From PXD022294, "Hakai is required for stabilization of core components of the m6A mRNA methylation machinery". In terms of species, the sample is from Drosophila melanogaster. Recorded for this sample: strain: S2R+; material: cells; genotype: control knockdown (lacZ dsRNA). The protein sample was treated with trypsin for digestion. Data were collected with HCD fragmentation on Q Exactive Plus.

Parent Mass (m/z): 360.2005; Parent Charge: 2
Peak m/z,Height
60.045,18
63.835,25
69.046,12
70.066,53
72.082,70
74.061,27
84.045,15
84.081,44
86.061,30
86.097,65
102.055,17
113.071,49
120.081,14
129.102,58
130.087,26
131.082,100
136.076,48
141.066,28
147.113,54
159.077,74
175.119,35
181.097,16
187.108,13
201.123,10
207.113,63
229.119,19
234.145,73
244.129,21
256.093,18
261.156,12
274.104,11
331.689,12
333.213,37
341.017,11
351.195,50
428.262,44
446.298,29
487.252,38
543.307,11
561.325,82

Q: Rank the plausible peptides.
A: GTDLVSK
Probability: 99%

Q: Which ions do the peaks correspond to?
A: 147.113 y1; 234.145 y2; 333.213 y3; 446.298 y4; 561.325 y5; 331.689 y6^2; 159.077 b2; 274.104 b3; 129.102 y1-H2O; 130.087 y1-NH3; 141.066 b2-H2O; 256.093 b3-H2O; 131.082 a2; 351.195 precursor-H2O^2; 187.108 int. VS; 201.123 int. DL-CO; 229.119 int. DL; 60.045 Imm-S; 72.082 Imm-V; 74.061 Imm-T; 84.081 Imm-K-NH3; 86.097 Imm-L/I

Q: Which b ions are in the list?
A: b2 and b3.

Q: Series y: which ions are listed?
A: y1, y2, y3, y4, y5 and y6.

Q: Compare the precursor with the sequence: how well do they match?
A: By calculation the m/z is 360.2003, which means an error of +0.5 ppm.

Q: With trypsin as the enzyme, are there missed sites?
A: None.